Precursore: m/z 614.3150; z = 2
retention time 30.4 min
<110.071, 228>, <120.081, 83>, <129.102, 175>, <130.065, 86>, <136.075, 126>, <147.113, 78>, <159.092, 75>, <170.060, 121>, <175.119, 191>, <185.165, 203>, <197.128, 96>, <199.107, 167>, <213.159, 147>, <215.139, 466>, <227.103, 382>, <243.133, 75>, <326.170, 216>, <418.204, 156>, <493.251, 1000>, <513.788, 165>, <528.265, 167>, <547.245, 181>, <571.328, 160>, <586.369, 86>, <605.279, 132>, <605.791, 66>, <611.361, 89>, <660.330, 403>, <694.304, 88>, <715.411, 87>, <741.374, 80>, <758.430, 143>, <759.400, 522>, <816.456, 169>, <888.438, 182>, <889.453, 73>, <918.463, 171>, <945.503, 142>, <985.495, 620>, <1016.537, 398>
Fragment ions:
- y1, 175.119
- int PE-28, 199.107
- a2, 215.139
- int PE, 227.103
- b2, 243.133
- int PEV, 326.170
- y4, 418.204
- y9^2+, 493.251
- y5, 547.245
- y6, 660.330
- y7, 759.400
- y8, 888.438
- y9, 985.495
Match: EIPEVLEGGER (0.99)
Modifications: none
Formula: C52H86N14O20
Theoretical neutral mass: 1226.6143 Da
Error: +0.9 ppm
Cleavages seen: 7 of 10
Measured neutral mass: 1226.615 Da
Probable co-eluting peptide: VLAETEGILQR (2+), giving b2 213.159, y5 586.369, y6 715.411, y7 816.456, y8 945.503, y9 1016.537

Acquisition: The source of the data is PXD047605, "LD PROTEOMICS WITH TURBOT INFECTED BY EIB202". Biological source: Scophthalmus maximus. The sample: material: liver lipid droplets; time: 48 hours post-injection; treatment: PBS injection (control). The proteins were cleaved with trypsin. Mass spectrometer: Q Exactive HF. Fragmentation method: HCD.